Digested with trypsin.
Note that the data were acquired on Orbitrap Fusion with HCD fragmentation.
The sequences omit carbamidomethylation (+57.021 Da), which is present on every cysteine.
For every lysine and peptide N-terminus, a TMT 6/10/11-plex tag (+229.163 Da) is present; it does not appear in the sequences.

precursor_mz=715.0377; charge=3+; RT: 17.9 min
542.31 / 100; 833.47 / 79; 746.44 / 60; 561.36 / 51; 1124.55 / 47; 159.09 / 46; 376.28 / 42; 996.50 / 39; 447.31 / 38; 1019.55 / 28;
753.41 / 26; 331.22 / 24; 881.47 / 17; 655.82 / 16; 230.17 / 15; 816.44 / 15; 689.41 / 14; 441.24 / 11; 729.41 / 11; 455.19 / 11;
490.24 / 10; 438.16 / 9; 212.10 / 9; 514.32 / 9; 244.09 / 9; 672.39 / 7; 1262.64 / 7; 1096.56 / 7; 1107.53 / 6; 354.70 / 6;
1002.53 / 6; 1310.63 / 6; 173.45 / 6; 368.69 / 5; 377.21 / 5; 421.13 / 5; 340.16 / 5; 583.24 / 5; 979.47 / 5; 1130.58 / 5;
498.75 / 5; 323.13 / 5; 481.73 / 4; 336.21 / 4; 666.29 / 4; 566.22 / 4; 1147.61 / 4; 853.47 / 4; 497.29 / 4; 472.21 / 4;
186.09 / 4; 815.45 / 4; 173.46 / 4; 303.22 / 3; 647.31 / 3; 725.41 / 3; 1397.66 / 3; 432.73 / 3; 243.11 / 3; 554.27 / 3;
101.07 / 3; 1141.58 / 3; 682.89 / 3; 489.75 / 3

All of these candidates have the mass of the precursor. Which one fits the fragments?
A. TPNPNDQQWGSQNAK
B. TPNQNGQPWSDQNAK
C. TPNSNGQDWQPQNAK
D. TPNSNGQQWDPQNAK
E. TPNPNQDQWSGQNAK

E

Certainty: confident, 99%
Peak identities:
* 542.31 = b3
* 833.47 = y6
* 746.44 = y5
* 561.36 = y3
* 1124.55 = b8
* 159.09 = imm. W
* 376.28 = y1
* 996.50 = b7
* 447.31 = y2
* 1019.55 = y7
* 753.41 = b5
* 331.22 = b1
* 881.47 = b6
* 230.17 = whole tag
* 816.44 = y6-NH3
* 689.41 = y4
* 729.41 = y5-NH3
* 455.19 = internal-PNQD
* 212.10 = internal-PN
* 514.32 = a3
* 244.09 = internal-QD
* 672.39 = y4-NH3
* 1262.64 = y9
* 1096.56 = a8
* 1107.53 = b8-NH3
* 1002.53 = y7-NH3
* 1310.63 = b9
* 340.16 = internal-PNQ
* 583.24 = internal-PNQDQ
* 979.47 = b7-NH3
* 1130.58 = y8-NH3
* 666.29 = internal-PNPNQD
* 1147.61 = y8
* 853.47 = a6
* 186.09 = internal-GQ
* 815.45 = y6-H2O
* 303.22 = a1
* 725.41 = a5
* 1397.66 = b10
* 243.11 = internal-NQ
* 101.07 = imm. Q